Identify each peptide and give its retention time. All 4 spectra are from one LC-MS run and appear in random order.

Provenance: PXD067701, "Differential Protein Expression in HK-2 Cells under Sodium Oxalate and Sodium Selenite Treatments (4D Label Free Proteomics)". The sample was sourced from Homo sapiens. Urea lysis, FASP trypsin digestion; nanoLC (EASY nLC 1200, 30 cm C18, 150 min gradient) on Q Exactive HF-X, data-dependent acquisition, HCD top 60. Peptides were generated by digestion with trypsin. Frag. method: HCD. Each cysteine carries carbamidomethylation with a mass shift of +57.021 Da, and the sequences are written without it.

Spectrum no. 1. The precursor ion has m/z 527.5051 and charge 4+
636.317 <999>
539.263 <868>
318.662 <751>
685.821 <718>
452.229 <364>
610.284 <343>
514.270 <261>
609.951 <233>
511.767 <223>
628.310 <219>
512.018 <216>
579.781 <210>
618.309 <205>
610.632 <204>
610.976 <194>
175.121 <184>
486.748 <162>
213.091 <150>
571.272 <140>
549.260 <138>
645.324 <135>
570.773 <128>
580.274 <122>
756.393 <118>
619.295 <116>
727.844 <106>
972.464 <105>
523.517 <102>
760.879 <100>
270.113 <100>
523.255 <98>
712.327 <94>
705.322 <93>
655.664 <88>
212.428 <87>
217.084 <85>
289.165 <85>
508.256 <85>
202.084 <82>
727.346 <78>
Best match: LREDNKTDEGPDTPSYNR (almost certain, 99%)
What each peak is:
ion	m/z
y5	636.32
y4	539.26
y5++	318.66
b12++	685.82
y3	452.23
b4	514.27
b5	628.31
b10++	579.78
y5-H2O	618.31
y1	175.12
b8++	486.75
internal PD	213.09
b10-NH3++	571.27
b10-H2O++	570.77
y5-NH3	619.30
b13-H2O++ iso1	727.84
internal GPD	270.11
internal TD	217.08
y2	289.17
b13-H2O++	727.35
Eluted at 15.1 min

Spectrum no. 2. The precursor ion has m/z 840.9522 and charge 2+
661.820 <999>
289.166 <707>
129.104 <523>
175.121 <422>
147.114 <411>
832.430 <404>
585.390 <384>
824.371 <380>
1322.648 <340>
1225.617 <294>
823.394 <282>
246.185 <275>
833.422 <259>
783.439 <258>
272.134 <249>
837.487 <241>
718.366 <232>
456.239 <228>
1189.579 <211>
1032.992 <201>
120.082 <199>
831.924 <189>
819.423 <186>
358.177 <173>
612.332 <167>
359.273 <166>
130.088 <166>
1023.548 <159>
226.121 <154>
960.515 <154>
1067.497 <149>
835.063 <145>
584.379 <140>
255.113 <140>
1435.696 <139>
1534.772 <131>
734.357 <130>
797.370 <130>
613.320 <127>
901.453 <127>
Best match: DRPHEVLLCSDLVK (almost certain, 99%)
What each peak is:
ion	m/z
b11++	661.82
y1-H2O	129.10
y1	147.11
p-NH3++	832.43
y2	246.19
y13++	783.44
b2	272.13
b12++	718.37
b10-H2O	1189.58
p-H2O++	831.92
y1-NH3	130.09
b8	960.52
b2-NH3	255.11
b12	1435.70
b13	1534.77
b6	734.36
Eluted at 32.4 min

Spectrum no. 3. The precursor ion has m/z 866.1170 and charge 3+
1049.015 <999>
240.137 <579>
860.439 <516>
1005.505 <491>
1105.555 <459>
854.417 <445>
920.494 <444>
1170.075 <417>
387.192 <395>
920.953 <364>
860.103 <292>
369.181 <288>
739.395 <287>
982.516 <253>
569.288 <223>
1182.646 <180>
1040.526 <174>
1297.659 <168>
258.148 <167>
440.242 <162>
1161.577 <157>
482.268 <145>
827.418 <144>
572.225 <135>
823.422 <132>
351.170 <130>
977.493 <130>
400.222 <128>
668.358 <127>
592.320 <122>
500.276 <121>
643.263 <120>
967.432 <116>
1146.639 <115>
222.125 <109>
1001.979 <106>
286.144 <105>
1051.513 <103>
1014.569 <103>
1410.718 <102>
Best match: EKEISGLWNELDSLKDAVEHQR (almost certain, 99%)
What each peak is:
ion	m/z
y18++	1049.02
b2-H2O	240.14
p-NH3+++	860.44
y17++	1005.51
y19++	1105.56
y7	854.42
y20++	1170.08
b3	387.19
b16-NH3++	920.95
p-H2O+++	860.10
b3-H2O	369.18
y6	739.40
y8	982.52
y4	569.29
y10	1182.65
b9-NH3	1040.53
y11	1297.66
b2	258.15
y3	440.24
y20-NH3++	1161.58
b4-H2O	482.27
y14++	827.42
y5	668.36
b4	500.28
internal DAV	286.14
y12	1410.72
Eluted at 102.4 min

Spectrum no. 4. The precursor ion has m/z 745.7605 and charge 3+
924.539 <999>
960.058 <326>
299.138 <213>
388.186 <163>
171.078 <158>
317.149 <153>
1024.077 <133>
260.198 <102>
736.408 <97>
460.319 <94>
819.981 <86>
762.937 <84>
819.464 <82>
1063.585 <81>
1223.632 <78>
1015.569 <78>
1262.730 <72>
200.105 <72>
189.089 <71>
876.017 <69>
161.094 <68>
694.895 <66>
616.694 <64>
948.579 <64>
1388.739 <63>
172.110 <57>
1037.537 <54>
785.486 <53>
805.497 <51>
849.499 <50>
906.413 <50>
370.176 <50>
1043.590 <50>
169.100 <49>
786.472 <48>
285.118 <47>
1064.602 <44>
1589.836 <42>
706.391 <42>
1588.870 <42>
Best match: STQAPLIIRPDSGNPLDTVLK (almost certain, 99%)
What each peak is:
ion	m/z
y17++	924.54
y18++	960.06
b3-H2O	299.14
b4	388.19
b2-H2O	171.08
b3	317.15
y19++	1024.08
y2	260.20
y4	460.32
y14++	762.94
y15++	819.46
y19-NH3++	1015.57
internal QA	200.11
b2	189.09
y16++	876.02
a2	161.09
internal QA-CO	172.11
y7	785.49
b4-H2O	370.18
y10	1043.59
internal AP	169.10
y13++	706.39
Eluted at 97.4 min